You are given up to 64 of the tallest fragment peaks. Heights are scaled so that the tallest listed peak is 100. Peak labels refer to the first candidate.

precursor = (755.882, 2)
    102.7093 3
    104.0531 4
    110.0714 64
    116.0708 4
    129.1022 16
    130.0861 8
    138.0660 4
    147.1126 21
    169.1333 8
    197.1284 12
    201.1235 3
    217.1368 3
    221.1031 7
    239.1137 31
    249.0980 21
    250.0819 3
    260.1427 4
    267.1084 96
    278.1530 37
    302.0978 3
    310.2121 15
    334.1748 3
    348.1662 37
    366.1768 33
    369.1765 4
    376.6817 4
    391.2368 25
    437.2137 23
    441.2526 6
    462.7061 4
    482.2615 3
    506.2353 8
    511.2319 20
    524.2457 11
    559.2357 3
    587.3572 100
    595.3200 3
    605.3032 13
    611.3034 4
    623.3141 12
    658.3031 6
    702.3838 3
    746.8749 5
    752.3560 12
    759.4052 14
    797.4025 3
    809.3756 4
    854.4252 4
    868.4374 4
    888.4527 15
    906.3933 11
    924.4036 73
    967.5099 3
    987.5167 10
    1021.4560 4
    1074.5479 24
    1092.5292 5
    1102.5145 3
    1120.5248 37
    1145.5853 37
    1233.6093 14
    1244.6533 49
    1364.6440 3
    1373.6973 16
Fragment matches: imm(M) (104.0531); imm(H) (110.0714); y1-H2O (129.1022); y1-NH3 (130.0861); y1 (147.1126); internal-PV-CO (169.1333); internal-PV (197.1284); a2 (239.1137); b2-H2O (249.0980); y2-H2O (260.1427); b2 (267.1084); y2 (278.1530); internal-EGD (302.0978); internal-PVI (310.2121); b3-H2O (348.1662); b3 (366.1768); internal-GDPV (369.1765); b7++ (376.6817); y3 (391.2368); b4 (437.2137); internal-PVIM (441.2526); b9++ (462.7061); b5-H2O (506.2353); b10++ (511.2319); b5 (524.2457); y5 (587.3572); a6 (595.3200); b6-H2O (605.3032); b6 (623.3141); y6 (702.3838); p-H2O++ (746.8749); b7 (752.3560); y7 (759.4052); b8 (809.3756); y8 (888.4527); b9-H2O (906.3933); b9 (924.4036); y9 (987.5167); b10 (1021.4560); y10 (1074.5479); a11 (1092.5292); b11-H2O (1102.5145); b11 (1120.5248); y11 (1145.5853); b12 (1233.6093); y12 (1244.6533); b13 (1364.6440); y13 (1373.6973)
ID: HEVASVEGDPVIMK
Posterior probability: 0.99
Modifications: none; Molecular formula: C65H107N17O22S; Calculated monoisotopic mass: 1509.7497 Da; Matched intensity: 95%; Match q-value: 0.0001; Protein match: Nondiscriminating glutamyl-tRNA synthetase EARS2, mitochondrial (EARS2, Q5JPH6); Residues: 208-221; Protein's organism: Homo sapiens; Stretches of unproven order: none

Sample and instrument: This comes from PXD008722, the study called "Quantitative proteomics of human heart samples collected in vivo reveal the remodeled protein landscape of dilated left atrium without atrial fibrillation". Taxon: Homo sapiens. The sample: material: right atrium biopsy; clinical group: mitral valve regurgitation; fraction: 4. The sample was digested using trypsin. The instrument was Q Exactive, and the fragmentation method was HCD.